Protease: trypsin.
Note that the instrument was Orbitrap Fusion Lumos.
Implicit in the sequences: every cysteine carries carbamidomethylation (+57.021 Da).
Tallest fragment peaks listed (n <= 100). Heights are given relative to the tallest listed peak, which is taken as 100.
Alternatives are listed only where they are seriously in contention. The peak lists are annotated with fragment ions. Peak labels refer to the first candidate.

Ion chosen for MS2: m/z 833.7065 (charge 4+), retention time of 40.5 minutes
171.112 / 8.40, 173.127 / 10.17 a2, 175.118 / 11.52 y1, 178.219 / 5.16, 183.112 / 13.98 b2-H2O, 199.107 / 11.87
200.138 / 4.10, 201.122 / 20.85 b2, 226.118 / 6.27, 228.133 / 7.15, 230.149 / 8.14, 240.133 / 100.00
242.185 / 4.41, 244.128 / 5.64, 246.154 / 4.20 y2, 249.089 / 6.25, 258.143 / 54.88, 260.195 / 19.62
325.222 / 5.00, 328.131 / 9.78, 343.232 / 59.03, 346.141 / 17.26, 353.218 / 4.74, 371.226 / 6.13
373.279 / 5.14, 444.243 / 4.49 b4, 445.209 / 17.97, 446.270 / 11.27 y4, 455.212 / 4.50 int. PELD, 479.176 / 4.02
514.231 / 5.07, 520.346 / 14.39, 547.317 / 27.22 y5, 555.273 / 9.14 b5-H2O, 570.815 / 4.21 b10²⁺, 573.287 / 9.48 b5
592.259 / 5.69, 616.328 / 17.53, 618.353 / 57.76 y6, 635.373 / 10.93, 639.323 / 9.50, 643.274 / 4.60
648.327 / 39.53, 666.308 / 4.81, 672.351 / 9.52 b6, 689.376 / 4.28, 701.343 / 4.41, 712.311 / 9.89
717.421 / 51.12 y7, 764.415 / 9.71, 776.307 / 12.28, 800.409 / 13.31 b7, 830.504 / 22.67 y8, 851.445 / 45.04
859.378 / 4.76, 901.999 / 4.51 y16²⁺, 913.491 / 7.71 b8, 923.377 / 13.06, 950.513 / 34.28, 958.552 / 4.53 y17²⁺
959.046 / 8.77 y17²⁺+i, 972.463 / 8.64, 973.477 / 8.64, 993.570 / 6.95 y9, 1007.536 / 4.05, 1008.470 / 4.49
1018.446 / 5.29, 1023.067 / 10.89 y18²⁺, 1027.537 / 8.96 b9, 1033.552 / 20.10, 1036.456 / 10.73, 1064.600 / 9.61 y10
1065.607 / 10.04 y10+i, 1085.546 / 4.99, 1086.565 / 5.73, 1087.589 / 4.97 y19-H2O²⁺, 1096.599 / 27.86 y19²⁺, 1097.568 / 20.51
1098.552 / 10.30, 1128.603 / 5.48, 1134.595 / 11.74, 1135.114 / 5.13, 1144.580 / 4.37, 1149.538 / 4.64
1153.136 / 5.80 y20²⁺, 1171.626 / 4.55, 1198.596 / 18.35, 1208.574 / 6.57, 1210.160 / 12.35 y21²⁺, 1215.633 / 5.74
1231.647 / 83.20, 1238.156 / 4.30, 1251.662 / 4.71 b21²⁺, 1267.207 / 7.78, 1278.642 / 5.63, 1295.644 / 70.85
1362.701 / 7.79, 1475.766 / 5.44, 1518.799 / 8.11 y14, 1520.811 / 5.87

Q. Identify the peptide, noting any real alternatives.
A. VTDKEVQINIFEIKRPELDAYLVATSIAR
Estimated confidence: 99%
Probable co-eluting peptide: LSGLPTM(ox)VSEDFILK, 2+, precursor 833.44. Ions: b3 258.143, y2 260.195, b4 371.226, y3 373.279, y4 520.346, y5 635.373, y6 764.415, y7 851.445, y8 950.513, y10 1198.596, y11 1295.644